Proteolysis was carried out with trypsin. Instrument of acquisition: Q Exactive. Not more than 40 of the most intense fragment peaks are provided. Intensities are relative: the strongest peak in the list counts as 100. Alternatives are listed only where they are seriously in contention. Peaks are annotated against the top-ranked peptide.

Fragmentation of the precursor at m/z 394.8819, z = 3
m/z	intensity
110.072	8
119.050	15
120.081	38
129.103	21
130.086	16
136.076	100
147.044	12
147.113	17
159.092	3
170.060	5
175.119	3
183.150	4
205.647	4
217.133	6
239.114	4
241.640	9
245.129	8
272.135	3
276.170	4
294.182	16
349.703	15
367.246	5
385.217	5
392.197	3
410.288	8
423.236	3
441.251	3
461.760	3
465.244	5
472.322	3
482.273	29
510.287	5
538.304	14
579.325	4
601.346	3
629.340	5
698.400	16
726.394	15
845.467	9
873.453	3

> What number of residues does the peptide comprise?
Length: 9 residues.

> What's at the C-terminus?
It is lysine (K).

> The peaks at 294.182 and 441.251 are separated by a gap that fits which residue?
The spacing of 147.069 matches phenylalanine (F), whose residue mass is 147.068.

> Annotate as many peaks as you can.
y1 +K at 147.11; y2 +F at 294.18; y3 +F at 441.25; y4 +P at 538.30; y7++ +IRD at 461.76; y8++ +P at 510.29; y1-H2O at 129.10; y1-NH3 at 130.09; y2-H2O at 276.17; internal PF-CO at 217.13; internal PF at 245.13; internal RD at 272.14; internal PIR at 367.25; internal IRD at 385.22; internal PFF at 392.20; internal PIRD at 482.27; internal PIRDP at 579.33; internal PIRDPF at 726.39; imm. F at 120.08; imm. Y at 136.08

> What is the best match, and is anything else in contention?
YPIRDPFFK
Certainty: firm

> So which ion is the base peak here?
The identity of the m/z 136.076 peak is imm. Y: the immonium ion of tyrosine.

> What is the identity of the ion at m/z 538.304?
For m/z 538.304, the assignment is y4: the last 4 residues (PFFK), charge 1+.

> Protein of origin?
Presequence protease, mitochondrial (cym-1, Q7S7C0), residues 98 to 106.